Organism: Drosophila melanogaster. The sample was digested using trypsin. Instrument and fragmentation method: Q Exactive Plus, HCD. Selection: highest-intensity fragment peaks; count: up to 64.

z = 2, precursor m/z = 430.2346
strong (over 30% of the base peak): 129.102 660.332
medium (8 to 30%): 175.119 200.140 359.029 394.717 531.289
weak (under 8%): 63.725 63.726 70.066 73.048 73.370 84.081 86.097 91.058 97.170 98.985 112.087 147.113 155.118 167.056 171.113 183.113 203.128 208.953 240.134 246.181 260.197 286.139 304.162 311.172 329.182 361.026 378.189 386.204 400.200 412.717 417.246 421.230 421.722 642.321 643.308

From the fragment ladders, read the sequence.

With m/z 430.2346 and charge 2+, the precursor has a neutral mass of 858.455 Da.

Beginning at water plus a proton (19.018), read the y ions from the C-terminus:
y1 175.119: +156.101 = R
y2 304.162: +129.043 = E
y3 417.246: +113.084 = L/I
y4 531.289: +114.043 = N
y5 660.332: +129.043 = E
Delta (MH+ - last y): 199.13 = a gap that fits A + K (order open)

b ions: N-terminus first, starting mass one proton (1.007):
b2 200.140: +199.133 = a gap that fits A + K (order open)
b3 329.182: +129.042 = E

Together the steps give [gap 199.133]ENLER, with each open stretch written as its mass. L = Leu or Ile.

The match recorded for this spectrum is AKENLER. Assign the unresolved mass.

The gap of 199.133 is AK, calculated 199.132.
Its calculated mass is 858.456 Da, and the precursor gives 858.455.

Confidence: firm, 99%
Assigned peaks: 84.08 (immonium K-NH3); 86.10 (immonium L/I); 112.09 (immonium R-NH3); 175.12 (y1); 183.11 (b2-NH3); 200.14 (b2); 304.16 (y2); 311.17 (b3-H2O); 329.18 (b3); 386.20 (y6-NH3^2); 394.72 (y6^2); 417.25 (y3); 421.23 (prec-H2O^2); 421.72 (prec-NH3^2); 531.29 (y4); 642.32 (y5-H2O); 643.31 (y5-NH3); 660.33 (y5)